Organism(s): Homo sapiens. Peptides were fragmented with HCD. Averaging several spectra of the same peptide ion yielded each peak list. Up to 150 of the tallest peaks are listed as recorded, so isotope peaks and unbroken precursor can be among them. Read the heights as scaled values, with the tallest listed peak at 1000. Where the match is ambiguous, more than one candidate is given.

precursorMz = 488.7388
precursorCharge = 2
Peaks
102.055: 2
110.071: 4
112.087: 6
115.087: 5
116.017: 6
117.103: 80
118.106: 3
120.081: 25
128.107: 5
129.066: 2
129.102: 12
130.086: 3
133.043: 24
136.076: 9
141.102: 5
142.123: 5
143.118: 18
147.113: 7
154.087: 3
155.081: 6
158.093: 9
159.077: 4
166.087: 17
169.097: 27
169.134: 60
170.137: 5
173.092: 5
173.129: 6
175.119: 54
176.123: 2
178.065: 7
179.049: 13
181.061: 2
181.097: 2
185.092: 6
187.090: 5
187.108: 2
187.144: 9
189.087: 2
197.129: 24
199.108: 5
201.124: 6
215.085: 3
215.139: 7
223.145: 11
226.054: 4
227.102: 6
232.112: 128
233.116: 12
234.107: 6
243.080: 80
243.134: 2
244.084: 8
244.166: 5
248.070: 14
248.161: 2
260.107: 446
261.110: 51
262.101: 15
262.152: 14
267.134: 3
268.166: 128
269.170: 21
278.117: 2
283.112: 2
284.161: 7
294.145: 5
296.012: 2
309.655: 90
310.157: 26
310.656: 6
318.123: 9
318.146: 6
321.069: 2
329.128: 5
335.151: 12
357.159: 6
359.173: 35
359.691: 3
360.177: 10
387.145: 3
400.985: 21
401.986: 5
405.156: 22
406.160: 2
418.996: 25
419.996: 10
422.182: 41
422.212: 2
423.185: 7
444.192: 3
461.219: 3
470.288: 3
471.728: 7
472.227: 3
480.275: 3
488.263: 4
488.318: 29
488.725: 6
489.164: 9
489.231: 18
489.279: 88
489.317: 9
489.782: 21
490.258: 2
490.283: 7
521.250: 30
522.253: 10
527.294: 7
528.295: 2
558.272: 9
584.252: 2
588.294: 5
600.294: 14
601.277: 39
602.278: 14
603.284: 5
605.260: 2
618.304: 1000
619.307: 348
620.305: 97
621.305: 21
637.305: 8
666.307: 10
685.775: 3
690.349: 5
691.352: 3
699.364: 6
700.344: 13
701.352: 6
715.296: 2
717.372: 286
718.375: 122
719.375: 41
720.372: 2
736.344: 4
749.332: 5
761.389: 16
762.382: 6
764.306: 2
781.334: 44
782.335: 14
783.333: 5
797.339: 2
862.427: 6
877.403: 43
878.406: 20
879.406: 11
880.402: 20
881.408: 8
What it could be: {"VC(cam)VPVSC(cam)R": "very high"}
Modifications: carbamidomethylation on C2 and carbamidomethylation on C7
Molecular formula: C39H69N13O12S2
Calculated monoisotopic mass: 975.4630 Da
Intensity explained: 75%
Backbone bonds with an ion: 7 of 7
Order not shown by the fragments: none
Ion assignments: 175.119 y1, 335.151 y2, 422.182 y3, 521.250 y4, 618.304 y5, 309.655 y5++, 717.372 y6, 877.403 y7, 260.107 b2, 359.173 b3, 158.093 y1-NH3, 318.123 y2-NH3, 405.156 y3-NH3, 600.294 y5-H2O, 601.277 y5-NH3, 699.364 y6-H2O, 700.344 y6-NH3, 232.112 a2, 169.097 internal-VS-H2O, 169.134 internal-VP-CO, 187.108 internal-VS, 197.129 internal-VP, 248.070 internal-SC(cam), 284.161 internal-PVS, 357.159 internal-C(cam)VP, 444.192 internal-PVSC(cam), 112.087 imm. R-NH3, 133.043 imm. C(cam), 170.137 internal-VP-CO iso1, 176.123 y1 iso1, 233.116 a2 iso1, 261.110 b2 iso1, 310.157 y5++ iso1, 310.656 y5++ iso2, 360.177 b3 iso1, 406.160 y3-NH3 iso1, 423.185 y3 iso1, 522.253 y4 iso1, 602.278 y5-NH3 iso1, 603.284 y5-NH3 iso2, 619.307 y5 iso1, 620.305 y5 iso2, 621.305 y5 iso3, 701.352 y6-NH3 iso1, 718.375 y6 iso1, 719.375 y6 iso2, 720.372 y6 iso3, 878.406 y7 iso1, 879.406 y7 iso2